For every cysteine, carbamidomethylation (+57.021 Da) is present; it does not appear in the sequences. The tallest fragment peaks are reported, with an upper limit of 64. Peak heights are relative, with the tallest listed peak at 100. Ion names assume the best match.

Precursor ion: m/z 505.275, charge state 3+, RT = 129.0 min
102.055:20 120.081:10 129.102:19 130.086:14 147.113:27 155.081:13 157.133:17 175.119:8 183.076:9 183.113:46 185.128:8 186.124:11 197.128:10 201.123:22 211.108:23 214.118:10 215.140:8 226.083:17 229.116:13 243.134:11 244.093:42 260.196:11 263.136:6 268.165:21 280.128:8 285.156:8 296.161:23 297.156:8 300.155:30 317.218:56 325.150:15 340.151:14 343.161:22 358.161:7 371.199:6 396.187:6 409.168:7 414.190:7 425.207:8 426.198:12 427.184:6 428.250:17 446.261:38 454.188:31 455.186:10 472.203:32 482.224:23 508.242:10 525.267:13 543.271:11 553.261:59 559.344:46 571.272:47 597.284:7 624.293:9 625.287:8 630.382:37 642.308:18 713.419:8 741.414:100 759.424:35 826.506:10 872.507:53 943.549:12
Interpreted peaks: 741.414 -> y7-H2O, 553.261 -> b5-H2O, 317.218 -> y3, 872.507 -> y8, 571.272 -> b5, 559.344 -> y5, 244.093 -> int(EN), 446.261 -> y4, 630.382 -> y6, 759.424 -> y7, 472.203 -> b4, 454.188 -> b4-H2O, 300.155 -> int(LEG), 147.113 -> y1, 211.108 -> b2-H2O, 201.123 -> a2, 343.161 -> int(VEN), 102.055 -> a1, 129.102 -> y1-H2O, 642.308 -> b6, 428.250 -> y4-H2O, 226.083 -> int(EN-H2O), 157.133 -> int(AI-CO), 325.150 -> int(VEN-H2O), 340.151 -> b3-H2O, 130.086 -> y1-NH3, 229.116 -> b2, 943.549 -> y9, 243.134 -> int(IT(fo)), 186.124 -> int(NV-CO), 260.196 -> y2, 214.118 -> int(NV), 624.293 -> b6-H2O, 185.128 -> int(AI), 625.287 -> b6-NH3, 215.140 -> int(IT(fo)-CO), 285.156 -> int(NVA), 358.161 -> b3
Suggested sequence: EVENVAIT(fo)ALEGLK
Confidence: highly likely, 90%
Modified residues: formylation on T8
Elemental formula: C66H112N16O24
Bonds covered: 12 of 13
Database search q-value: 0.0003
Source protein: Creatine kinase S-type, mitochondrial (Ckmt2, Q6P8J7)
Location: 187-200
Species: Mus musculus
Precursor neutral mass: 1512.803 Da
Residues whose order the peaks leave open: E1-V2

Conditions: The biological material was derived from Mus musculus. Sample details: genotype: wild type; material: heart; extract: integral membrane fraction (carbonate-extracted); time: adult. Protein digestion was performed with trypsin.